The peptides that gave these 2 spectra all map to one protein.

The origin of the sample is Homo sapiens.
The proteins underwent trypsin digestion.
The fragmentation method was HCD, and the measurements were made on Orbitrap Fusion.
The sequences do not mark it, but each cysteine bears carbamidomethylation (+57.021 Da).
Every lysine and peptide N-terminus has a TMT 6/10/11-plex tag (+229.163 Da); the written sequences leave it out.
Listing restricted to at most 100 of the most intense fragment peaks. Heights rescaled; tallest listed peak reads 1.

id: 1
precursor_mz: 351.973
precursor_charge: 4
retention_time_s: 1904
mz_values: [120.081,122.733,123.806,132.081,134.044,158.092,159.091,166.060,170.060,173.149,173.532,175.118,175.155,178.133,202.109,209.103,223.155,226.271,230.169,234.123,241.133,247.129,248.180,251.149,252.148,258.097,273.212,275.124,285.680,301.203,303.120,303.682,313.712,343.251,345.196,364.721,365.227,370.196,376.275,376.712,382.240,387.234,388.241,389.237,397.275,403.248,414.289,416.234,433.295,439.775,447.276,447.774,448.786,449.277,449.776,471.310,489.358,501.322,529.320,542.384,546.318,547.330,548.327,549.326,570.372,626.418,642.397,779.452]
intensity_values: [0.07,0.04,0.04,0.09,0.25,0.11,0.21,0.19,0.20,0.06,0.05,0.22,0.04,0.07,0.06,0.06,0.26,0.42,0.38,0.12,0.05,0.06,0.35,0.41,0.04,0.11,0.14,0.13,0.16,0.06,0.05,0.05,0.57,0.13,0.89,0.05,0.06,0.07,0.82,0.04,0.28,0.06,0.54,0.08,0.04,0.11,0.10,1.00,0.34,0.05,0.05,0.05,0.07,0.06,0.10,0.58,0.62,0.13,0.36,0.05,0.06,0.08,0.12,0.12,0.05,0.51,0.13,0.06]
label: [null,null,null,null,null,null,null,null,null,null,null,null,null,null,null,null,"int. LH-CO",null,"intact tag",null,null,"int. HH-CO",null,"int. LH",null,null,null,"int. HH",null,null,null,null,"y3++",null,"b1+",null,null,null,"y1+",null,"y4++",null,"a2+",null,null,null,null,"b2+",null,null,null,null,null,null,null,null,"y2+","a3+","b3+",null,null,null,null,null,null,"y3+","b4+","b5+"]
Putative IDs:
1. DALLHHIK - 0.99

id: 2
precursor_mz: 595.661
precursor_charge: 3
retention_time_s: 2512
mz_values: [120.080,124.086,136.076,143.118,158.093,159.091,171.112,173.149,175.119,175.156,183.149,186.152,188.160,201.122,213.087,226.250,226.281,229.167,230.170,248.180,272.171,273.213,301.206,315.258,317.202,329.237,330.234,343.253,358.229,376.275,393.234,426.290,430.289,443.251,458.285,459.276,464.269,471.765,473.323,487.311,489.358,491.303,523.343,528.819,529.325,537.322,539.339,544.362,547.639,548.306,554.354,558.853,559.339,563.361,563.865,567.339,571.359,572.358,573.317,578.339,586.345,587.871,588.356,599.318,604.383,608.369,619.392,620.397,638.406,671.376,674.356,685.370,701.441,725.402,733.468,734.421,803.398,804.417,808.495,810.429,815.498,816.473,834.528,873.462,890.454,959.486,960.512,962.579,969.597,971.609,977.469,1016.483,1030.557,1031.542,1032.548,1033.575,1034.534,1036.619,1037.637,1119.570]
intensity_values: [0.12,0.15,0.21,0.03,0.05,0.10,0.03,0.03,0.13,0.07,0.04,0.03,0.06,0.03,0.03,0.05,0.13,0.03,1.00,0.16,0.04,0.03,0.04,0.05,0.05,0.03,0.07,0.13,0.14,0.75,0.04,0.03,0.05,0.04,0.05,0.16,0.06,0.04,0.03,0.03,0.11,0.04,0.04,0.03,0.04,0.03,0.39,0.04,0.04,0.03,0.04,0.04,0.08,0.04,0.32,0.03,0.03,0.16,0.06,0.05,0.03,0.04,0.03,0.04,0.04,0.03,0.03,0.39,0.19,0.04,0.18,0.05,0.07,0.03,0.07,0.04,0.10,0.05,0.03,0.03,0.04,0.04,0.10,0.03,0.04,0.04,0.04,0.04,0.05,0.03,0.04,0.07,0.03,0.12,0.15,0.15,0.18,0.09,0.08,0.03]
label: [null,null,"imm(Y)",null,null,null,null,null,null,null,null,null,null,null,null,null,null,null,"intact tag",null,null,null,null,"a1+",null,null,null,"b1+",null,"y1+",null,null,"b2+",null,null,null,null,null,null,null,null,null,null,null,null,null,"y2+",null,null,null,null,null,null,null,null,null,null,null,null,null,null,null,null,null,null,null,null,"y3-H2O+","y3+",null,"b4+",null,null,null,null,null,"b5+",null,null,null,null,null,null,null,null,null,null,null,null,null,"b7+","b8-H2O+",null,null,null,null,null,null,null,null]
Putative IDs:
1. ISEDESSGLVYK - 0.99

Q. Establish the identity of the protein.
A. Bridge-like lipid transfer protein family member 3B (BLTP3B, A0JNW5).

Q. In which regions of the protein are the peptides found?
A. ISEDESSGLVYK (975-986), DALLHHIK (1452-1459).

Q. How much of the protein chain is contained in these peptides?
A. Of 1464 residues, they cover 20 (1%).